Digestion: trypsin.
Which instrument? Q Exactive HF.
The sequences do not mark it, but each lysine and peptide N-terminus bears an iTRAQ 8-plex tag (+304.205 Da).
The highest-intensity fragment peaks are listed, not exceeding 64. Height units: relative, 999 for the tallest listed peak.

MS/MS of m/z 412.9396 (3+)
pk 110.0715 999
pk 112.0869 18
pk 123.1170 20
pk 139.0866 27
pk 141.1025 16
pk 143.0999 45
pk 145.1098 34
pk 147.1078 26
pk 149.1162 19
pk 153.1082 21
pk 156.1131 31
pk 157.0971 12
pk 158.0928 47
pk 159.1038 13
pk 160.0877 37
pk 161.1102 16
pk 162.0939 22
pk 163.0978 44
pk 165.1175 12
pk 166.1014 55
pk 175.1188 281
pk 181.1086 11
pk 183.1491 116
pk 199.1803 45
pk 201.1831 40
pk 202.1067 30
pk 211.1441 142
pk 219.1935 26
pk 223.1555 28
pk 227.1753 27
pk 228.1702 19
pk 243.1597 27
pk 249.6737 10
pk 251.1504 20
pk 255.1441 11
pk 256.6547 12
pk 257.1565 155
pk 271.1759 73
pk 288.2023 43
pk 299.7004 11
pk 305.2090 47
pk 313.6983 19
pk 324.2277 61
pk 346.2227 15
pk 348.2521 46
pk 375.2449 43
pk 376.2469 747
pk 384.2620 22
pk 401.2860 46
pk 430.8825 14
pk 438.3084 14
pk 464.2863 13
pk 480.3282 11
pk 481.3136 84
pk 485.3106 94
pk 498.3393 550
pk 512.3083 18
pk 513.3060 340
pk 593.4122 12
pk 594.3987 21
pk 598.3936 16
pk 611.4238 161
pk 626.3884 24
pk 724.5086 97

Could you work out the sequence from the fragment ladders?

With a charge of 3+, the precursor at m/z 412.9396 amounts to 1235.797 Da as a neutral molecule.

We read the y series from the C-terminus, starting from water plus a proton (19.018):
y1 175.1188: +156.1010 = R
y2 288.2023: +113.0835 = L/I
y3 401.2860: +113.0837 = L/I
y4 498.3393: +97.0533 = P
y5 611.4238: +113.0845 = L/I
y6 724.5086: +113.0848 = L/I
How far from the last y ion to MH+? 512.30 = perhaps A + H, after taking off the terminal +304.21 (order unknown)

Beginning at a proton (1.007), read the b ions from the N-terminus:
b1 376.2469: +375.2396 = A with the terminal +304.21
b2 513.3060: +137.0591 = H
b3 626.3884: +113.0824 = L/I

The peptide AHLLPLLR is the match, with a theoretical mass of 1235.802 Da. These steps cannot tell L from I.

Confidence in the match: 99%
Marked peaks: y1 +R 175.1188, y2 +L 288.2023, y3 +L 401.2860, y4 +P 498.3393, y4²⁺ 249.6737, y5 +L 611.4238, y6 +L 724.5086, b1 +A 376.2469, b2 +H 513.3060, b2²⁺ 257.1565, b3 +L 626.3884, b3²⁺ 313.6983, y1-NH3 158.0928, y2-NH3 271.1759, y3-NH3 384.2620, y4-H2O 480.3282, y4-NH3 481.3136, y5-NH3 594.3987, a1 348.2521, a2 485.3106, a3 598.3936, internal LP-CO 183.1491, internal LL-CO 199.1803, internal LP 211.1441, internal HL-CO 223.1555, internal LL 227.1753, internal HL 251.1504, internal LLP 324.2277, immonium H 110.0715, immonium R-NH3 112.0869